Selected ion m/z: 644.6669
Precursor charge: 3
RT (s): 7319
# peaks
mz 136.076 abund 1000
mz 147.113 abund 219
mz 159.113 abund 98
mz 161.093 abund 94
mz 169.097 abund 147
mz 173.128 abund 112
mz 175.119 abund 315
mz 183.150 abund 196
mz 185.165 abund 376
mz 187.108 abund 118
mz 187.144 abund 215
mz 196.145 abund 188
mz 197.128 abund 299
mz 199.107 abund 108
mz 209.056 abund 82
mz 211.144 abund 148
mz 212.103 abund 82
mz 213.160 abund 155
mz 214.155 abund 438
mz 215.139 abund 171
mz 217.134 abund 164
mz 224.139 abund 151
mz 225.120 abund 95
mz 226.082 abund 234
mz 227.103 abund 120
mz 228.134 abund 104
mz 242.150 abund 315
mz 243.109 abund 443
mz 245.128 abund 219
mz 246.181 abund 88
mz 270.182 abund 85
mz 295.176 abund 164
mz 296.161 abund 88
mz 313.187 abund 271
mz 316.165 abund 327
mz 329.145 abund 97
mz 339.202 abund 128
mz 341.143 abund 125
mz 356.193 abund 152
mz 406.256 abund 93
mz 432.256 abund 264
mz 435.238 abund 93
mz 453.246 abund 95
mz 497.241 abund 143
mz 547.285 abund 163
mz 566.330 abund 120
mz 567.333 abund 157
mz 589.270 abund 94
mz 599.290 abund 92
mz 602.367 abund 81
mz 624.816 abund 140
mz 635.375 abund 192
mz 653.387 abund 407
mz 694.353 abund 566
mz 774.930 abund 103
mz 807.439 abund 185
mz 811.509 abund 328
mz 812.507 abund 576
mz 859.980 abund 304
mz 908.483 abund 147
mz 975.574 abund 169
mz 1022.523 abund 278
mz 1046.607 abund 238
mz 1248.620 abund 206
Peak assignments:
y1 175.119
y3 432.256
y4 547.285
y5 694.353
y6 807.439
y7 908.483
y8 1022.523
y10 1248.620
y10^2+ 624.816
b2 243.109
b3 356.193
b2-NH3 226.082
int(NPE) 341.143
Top hit: NQLTINPENTIFDAK[+58.0055]R
Est. probability: 75%
Precursor neutral mass: 1930.979 Da

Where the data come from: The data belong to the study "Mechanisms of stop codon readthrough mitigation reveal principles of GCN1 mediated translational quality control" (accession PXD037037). Organisms in this study: Caenorhabditis elegans and Homo sapiens. Digestion was done with trypsin. The fragmentation method was HCD, and the measurements were made on Q Exactive HF.